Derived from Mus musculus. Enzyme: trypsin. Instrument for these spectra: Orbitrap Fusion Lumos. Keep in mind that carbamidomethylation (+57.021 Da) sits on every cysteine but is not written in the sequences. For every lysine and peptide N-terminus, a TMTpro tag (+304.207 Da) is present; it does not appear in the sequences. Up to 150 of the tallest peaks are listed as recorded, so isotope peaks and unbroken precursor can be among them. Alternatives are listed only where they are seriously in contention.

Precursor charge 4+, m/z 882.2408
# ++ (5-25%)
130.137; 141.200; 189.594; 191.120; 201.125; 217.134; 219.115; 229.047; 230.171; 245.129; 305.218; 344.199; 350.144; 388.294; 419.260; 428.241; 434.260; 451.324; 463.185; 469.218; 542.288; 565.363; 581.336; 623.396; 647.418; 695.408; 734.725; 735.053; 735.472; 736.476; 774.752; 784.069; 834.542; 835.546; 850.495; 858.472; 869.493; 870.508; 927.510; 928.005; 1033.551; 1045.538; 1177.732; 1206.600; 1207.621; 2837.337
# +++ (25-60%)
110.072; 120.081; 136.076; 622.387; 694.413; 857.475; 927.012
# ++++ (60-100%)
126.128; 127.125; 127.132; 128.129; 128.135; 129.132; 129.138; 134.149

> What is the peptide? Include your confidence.
1) EFIYYADVKDPDHFPFVVLGNK [99%]

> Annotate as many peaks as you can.
110.072  H immonium
120.081  F immonium
126.128  tag reporter
127.125  tag reporter
127.132  tag reporter
128.129  tag reporter
128.135  tag reporter
129.132  tag reporter
129.138  tag reporter
130.137  tag reporter
134.149  tag reporter
136.076  Y immonium
217.134  int FP-CO
245.129  int FP
305.218  whole tag
344.199  int PFV
434.260  b1
451.324  y1
565.363  y2
581.336  b2
622.387  y3
623.396  y3 isotope
694.413  b3
734.725  b13+++
735.053  b13+++ isotope
735.472  y4
736.476  y4 isotope
834.542  y5
835.546  y5 isotope
857.475  b4
858.472  b4 isotope
869.493  b9++
927.012  b10++
927.510  b10++ isotope
928.005  b10++ 2nd isotope
1177.732  y8
1206.600  b7

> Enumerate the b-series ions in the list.
b1, b2, b3, b4, b7, b9, b10 and b13.

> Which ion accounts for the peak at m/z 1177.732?
The signal at m/z 1177.732 is annotated y8: the last 8 residues (PFVVLGNK), charge 1+.